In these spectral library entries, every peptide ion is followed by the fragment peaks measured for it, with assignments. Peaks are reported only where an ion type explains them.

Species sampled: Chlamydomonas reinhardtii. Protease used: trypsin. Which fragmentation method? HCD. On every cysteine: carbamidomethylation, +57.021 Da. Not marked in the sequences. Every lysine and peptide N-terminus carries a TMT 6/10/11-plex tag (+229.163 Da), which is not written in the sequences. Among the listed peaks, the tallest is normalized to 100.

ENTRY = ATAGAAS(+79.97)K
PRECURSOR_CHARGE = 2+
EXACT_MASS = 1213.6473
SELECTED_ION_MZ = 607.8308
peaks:
{230.169, 23} tag ion
{273.211, 2} a1
{301.206, 9} b1
{374.258, 1} a2
{376.273, 5} y1
{402.253, 5} b2
{445.296, 2} a3
{473.289, 2} b3
{530.310, 3} b4
{558.839, 100} parent-H3PO4^2
{587.367, 2} y4-H3PO4
{601.348, 3} b5
{644.391, 7} y5-H3PO4
{672.387, 3} b6
{715.428, 2} y6-H3PO4
{741.406, 2} b7-H3PO4
{816.475, 8} y7-H3PO4
Match confidence: 0.99

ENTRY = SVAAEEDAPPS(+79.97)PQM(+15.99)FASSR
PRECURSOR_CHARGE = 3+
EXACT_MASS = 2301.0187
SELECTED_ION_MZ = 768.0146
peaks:
{112.086, 5} Imm-R-NH3
{158.091, 5} y1-NH3
{175.118, 29} y1
{195.112, 4} int PP
{201.086, 6} int AE
{226.117, 4} int PQ
{227.065, 5} int ED-H2O
{230.169, 43} tag ion
{245.075, 5} int ED
{265.058, 4} int PS(+79.97)
{317.201, 23} b1
{349.181, 11} y3
{362.109, 22} int PPS(+79.97)
{388.274, 11} a2
{416.268, 37} b2
{420.217, 10} y4
{470.217, 9} y8^2
{487.305, 65} b3
{504.729, 10} y9-H3PO4^2
{530.348, 4} a4
{558.342, 58} b4
{567.286, 16} y5
{601.784, 6} y11-H3PO4^2
{618.772, 23} y11-CH4SO^2
{650.322, 28} y6-CH4SO
{650.770, 14} y11^2
{659.390, 6} a5
{687.382, 50} b5
{714.321, 6} y6
{778.385, 5} y7-CH4SO
{816.430, 6} b6
{875.433, 36} y8-CH4SO
{913.443, 6} b7-H2O
{931.451, 100} b7
{939.436, 12} y8
{1002.489, 36} b8
{1105.503, 13} y10-H3PO4
Match confidence: 0.99